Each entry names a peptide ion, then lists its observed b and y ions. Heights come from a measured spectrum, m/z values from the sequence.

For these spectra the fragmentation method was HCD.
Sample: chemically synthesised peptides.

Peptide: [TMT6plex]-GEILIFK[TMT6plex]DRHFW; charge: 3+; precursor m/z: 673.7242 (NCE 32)
205.097	7	y1
287.192	2	b1
352.166	11	y2
416.234	14	b2
489.224	17	y3
529.318	14	b3
559.309	3	y6^2+
630.410	10	b7^2+
632.843	7	y7^2+
642.402	18	b4
645.326	47	y4
687.924	100	b8^2+
755.486	8	b5
760.353	3	y5
765.974	17	b9^2+
802.469	10	y10^2+
834.503	3	b10^2+
902.555	2	b6
1264.679	2	y7

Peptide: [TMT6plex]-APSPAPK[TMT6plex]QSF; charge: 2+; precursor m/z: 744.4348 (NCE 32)
166.086	2	y1
301.207	96	b1
398.260	4	b2
418.247	4	y5^2+
485.292	16	b3
502.292	13	y7^2+
545.808	3	y8^2+
554.350	11	b7^2+
594.335	19	y9^2+
618.379	16	b8^2+
653.382	23	b5
661.895	13	b9^2+
738.435	4	y4
835.488	62	y5
906.525	6	y6
1003.577	40	y7
1090.609	8	y8
1187.662	100	y9

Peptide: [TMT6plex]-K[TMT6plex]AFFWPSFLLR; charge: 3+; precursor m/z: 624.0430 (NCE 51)
175.119	100	y1
288.203	13	y2
294.218	47	b1^2+
329.736	55	b2^2+
401.287	9	y3
403.270	75	b3^2+
476.805	49	b4^2+
548.355	15	y4
569.844	16	b5^2+
587.428	40	b1
635.388	16	y5
658.465	25	b2
732.440	33	y6
805.534	21	b3
918.520	5	y7
952.602	15	b4
1065.588	3	y8
1138.681	3	b5
1212.656	1	y9
1283.693	3	y10

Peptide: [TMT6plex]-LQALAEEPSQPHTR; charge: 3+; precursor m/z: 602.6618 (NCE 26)
175.119	3	y1
255.643	10	y4^2+
276.167	4	y2
343.254	2	b1
363.188	1	y6^2+
411.714	75	y7^2+
413.226	3	y3
471.313	6	b2
476.236	4	y8^2+
510.278	46	y4
540.757	4	y9^2+
542.350	37	b3
576.276	3	y10^2+
638.337	7	y5
655.434	51	b4
725.369	15	y6
726.471	45	b5
765.909	2	b12^2+
816.433	1	b13^2+
822.422	100	y7
855.514	45	b6
951.464	15	y8
984.556	56	b7
1080.507	10	y9
1151.544	6	y10
1168.641	2	b9
1296.700	2	b10

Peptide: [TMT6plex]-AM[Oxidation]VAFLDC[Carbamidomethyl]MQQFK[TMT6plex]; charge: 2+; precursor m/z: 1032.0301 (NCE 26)
301.207	33	b1
376.276	100	y1
448.243	29	b2
523.344	80	y2
547.311	44	b3
618.348	59	b4
651.403	37	y3
765.417	40	b5
779.461	31	y4
878.501	35	b6
881.930	27	y12^2+
993.528	57	b7
1070.532	99	y6
1185.559	41	y7
1445.712	34	y9

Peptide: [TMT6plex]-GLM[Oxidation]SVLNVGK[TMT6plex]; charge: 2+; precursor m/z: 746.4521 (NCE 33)
287.192	28	b1
376.276	48	y1
400.276	51	b2
433.297	100	y2
532.366	33	y3
547.311	19	b3
634.343	17	b4
646.409	58	y4
733.412	33	b5
759.493	72	y5
846.496	19	b6
858.561	23	y6
945.593	30	y7
960.539	19	b7
1059.607	16	b8
1092.628	6	y8
1116.628	7	b9

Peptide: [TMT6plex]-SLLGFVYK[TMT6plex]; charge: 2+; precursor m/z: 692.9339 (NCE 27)
317.202	43	b1
376.276	44	y1
430.286	60	b2
539.339	74	y2
543.370	100	b3
600.392	19	b4
638.407	41	y3
747.460	36	b5
785.476	25	y4
842.497	100	y5
846.529	44	b6
955.581	33	y6
1009.592	19	b7
1068.666	17	y7

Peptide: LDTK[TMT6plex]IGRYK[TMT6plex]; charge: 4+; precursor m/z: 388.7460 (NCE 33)
229.118	7	b2
376.276	8	y1
376.734	14	y4^2+
408.273	13	y6^3+
433.276	25	y5^2+
441.955	76	y7^3+
480.298	100	y8^3+
539.339	9	y2
687.424	1	b4

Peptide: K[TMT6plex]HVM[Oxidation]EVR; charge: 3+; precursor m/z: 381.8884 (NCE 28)
175.119	17	y1
248.166	100	b2^2+
274.187	26	y2
297.700	15	b3^2+
325.171	5	y5^2+
371.218	3	b4^2+
393.700	5	y6^2+
403.230	10	y3
435.739	3	b5^2+
495.324	28	b2
550.265	15	y4
594.393	1	b3
649.334	13	y5

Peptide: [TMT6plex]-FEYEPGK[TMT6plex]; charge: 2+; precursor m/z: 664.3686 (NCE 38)
376.276	14	y1
377.239	21	b1
433.297	7	y2
506.281	38	b2
530.350	100	y3
659.393	12	y4
669.345	23	b3
798.387	41	b4
822.456	10	y5
895.440	2	b5
951.498	9	y6
952.461	4	b6

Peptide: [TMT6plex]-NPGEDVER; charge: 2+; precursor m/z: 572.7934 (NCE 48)
175.119	100	y1
304.162	9	y2
344.213	64	b1
403.230	55	y3
498.287	9	b3
518.257	10	y4
704.321	8	y6
742.357	47	b5
801.374	29	y7
970.468	5	b7